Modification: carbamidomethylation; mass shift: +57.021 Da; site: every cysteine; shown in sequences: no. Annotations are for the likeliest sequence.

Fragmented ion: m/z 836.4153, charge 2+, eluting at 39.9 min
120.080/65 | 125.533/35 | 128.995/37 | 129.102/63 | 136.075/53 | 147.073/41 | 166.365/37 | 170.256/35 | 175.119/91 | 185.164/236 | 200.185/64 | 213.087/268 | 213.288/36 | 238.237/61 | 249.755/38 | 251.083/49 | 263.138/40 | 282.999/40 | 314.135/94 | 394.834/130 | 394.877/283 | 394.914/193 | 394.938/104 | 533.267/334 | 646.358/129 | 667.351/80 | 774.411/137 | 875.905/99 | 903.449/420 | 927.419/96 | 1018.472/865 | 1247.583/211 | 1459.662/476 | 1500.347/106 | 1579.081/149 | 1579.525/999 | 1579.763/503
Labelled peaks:
m/z 175.12: y1
m/z 533.27: y5
m/z 774.41: y7
m/z 903.45: y8
m/z 1018.47: y9
m/z 1247.58: y11
m/z 1459.66: y13
m/z 185.16: a2
m/z 213.09: internal-PD
m/z 314.14: internal-PDT
Best match: VIPDTQDEQLGEATR
Conf.: 0.99
Elemental formula: C69H114N20O28
Theoretical neutral mass: 1670.8111 Da
Bond coverage: 7 of 14
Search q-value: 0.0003
Neutral mass: 1670.816 Da

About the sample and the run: Species of origin: Schistosoma mansoni. Recorded for this sample: material: esophageal fragment of adult worm; time: adult, 45 days after mouse infection. The digesting enzyme was trypsin. Tandem mass spectra were obtained on Q Exactive HF.